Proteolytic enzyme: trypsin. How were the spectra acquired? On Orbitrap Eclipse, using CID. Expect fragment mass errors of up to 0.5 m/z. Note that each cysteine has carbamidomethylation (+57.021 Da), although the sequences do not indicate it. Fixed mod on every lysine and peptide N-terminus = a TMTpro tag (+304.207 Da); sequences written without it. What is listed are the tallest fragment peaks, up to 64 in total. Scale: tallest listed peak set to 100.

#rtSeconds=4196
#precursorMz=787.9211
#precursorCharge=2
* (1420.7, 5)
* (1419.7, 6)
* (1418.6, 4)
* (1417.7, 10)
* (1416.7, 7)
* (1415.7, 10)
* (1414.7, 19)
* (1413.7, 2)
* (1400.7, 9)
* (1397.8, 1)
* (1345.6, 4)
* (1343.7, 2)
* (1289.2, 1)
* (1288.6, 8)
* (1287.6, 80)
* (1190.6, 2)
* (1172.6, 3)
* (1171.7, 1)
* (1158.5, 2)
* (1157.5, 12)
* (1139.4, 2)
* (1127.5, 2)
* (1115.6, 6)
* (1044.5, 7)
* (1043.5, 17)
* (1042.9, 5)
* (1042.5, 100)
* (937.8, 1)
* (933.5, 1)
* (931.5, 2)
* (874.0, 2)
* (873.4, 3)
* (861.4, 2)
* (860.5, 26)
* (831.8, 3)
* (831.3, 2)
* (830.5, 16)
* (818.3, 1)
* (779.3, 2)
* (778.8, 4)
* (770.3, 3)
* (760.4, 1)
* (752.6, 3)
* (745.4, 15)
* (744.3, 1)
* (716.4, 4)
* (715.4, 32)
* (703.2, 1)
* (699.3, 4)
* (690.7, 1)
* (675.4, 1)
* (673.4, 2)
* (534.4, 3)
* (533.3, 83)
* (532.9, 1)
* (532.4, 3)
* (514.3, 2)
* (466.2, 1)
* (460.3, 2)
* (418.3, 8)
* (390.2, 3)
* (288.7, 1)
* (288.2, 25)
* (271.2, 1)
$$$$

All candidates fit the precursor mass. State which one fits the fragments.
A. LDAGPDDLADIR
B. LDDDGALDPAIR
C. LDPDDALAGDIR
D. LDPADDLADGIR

C.

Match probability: 99%
Assigned peaks: y2+ = 288.2 | y4+ = 460.3 | y7+ = 715.4 | y8+ = 830.5 | y10+ = 1042.5 | y11+ = 1157.5 | b1+ = 418.3 | b2+ = 533.3 | b4+ = 745.4 | b5+ = 860.5 | b6+ = 931.5 | b8+ = 1115.6 | b9+ = 1172.6 | b10+ = 1287.6 | b11+ = 1400.7 | a1+ = 390.2 | precursor-H2O++ = 778.8 | b2+ isotope = 534.4 | y7+ isotope = 716.4 | y8+ isotope = 831.3 | b5+ isotope = 861.4 | y11+ isotope = 1158.5 | b10+ isotope = 1288.6